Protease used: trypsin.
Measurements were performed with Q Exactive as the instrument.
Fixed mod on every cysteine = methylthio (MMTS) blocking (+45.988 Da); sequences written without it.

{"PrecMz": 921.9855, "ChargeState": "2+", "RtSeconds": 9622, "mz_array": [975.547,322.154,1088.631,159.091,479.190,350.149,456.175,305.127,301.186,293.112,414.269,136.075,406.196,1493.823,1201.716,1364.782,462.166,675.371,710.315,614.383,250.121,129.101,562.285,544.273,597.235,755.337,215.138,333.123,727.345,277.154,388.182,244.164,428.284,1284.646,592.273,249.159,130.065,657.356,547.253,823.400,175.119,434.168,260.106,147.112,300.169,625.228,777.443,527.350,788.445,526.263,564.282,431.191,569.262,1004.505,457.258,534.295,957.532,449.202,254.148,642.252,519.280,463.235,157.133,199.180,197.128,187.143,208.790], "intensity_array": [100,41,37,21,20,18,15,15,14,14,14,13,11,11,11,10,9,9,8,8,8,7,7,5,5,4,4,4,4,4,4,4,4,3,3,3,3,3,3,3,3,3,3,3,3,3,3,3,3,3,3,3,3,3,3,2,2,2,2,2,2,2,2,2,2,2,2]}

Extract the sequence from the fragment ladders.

The 2+ precursor at m/z 921.9855 corresponds to a neutral mass of 1841.956 Da.

y ladder, starting at 19.018 for water plus a proton, read from the C-terminus:
y1 147.112: +128.094 = K
y2 244.164: +97.052 = P
y3 301.186: +57.022 = G
y4 414.269: +113.083 = L/I
y5 527.350: +113.081 = L/I
y6 614.383: +87.033 = S
y7 777.443: +163.060 = Y
y9 975.547: +198.104 = maybe P + T; order not shown
y10 1088.631: +113.084 = L/I
y11 1201.716: +113.085 = L/I
y12 1364.782: +163.066 = Y
y13 1493.823: +129.041 = E
Gap between the last y ion and the whole peptide (MH+): 349.14 = maybe W + Y; order not shown

The b ladder begins at 1.007 (a proton) and is read from the N-terminus:
b2 350.149: +349.142 = maybe W + Y; order not shown
b3 479.190: +129.041 = E
b4 642.252: +163.062 = Y
b5 755.337: +113.085 = L/I

Partial sequence: {349.142}EYLL{198.104}YSLLGPK. Any L could be I.

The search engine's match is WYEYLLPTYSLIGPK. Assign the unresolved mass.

349.142 = WY (calculated 349.143)
198.104 = PT (calculated 198.100)
The whole peptide comes to 1841.960 Da, against 1841.956 measured.

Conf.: 99%
Peak annotations: 147.11 -> y1; 244.16 -> y2; 301.19 -> y3; 414.27 -> y4; 527.35 -> y5; 614.38 -> y6; 777.44 -> y7; 975.55 -> y9; 1088.63 -> y10; 1201.72 -> y11; 1364.78 -> y12; 1493.82 -> y13; 350.15 -> b2; 479.19 -> b3; 642.25 -> b4; 755.34 -> b5; 129.10 -> y1-H2O; 957.53 -> y9-H2O; 322.15 -> a2; 727.35 -> a5; 249.16 -> internal YL-CO; 277.15 -> internal YL; 293.11 -> internal YE; 406.20 -> internal EYL; 449.20 -> internal PTYS; 456.18 -> internal YEY; 519.28 -> internal EYLL; 562.29 -> internal PTYSL; 569.26 -> internal YEYL; 675.37 -> internal PTYSLI; 136.08 -> immonium Y; 159.09 -> immonium W